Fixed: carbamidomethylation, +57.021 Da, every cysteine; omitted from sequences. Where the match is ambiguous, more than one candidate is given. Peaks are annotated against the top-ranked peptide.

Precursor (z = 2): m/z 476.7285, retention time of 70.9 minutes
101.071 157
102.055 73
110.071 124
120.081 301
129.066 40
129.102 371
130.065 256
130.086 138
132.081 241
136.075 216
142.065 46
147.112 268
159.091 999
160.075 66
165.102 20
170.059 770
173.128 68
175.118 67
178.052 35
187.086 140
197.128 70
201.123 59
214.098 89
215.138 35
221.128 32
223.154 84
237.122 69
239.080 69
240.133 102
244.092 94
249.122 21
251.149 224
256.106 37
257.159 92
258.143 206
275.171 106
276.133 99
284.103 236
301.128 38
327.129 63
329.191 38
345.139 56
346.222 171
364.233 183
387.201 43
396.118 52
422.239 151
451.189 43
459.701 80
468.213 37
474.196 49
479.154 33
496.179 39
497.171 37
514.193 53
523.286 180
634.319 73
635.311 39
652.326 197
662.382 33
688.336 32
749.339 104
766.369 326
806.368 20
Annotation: 147.112: y1 | 275.171: y2 | 422.239: y3 | 523.286: y4 | 652.326: y5 | 766.369: y6 | 301.128: b2 | 129.102: y1-18 | 130.086: y1-17 | 257.159: y2-18 | 258.143: y2-17 | 634.319: y5-18 | 749.339: y6-17 | 284.103: b2-17 | 514.193: b4-17 | 468.213: precursor-17(2+) | 221.128: internal TF-28 | 244.092: internal NE | 249.122: internal TF | 276.133: internal FQ | 327.129: internal NET-18 | 345.139: internal NET | 101.071: imm(Q) | 102.055: imm(E) | 120.081: imm(F) | 159.091: imm(W)
Sequence: WNETFQK
Assignment confidence: near certain, 99%
Modified residues: none
Formula: C44H61N11O13
Mass error: -2.7 ppm
Cleavages seen: 6 of 6
Precursor neutral mass: 951.442 Da

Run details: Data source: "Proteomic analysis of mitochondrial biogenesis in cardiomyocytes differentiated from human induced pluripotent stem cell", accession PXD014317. Organisms in this study: Homo sapiens and Mus musculus. Conditions of this sample: material: heart; time: adult (90 days); extract: mitochondria-enriched protein extract. enzyme=trypsin. Acquired on Q Exactive.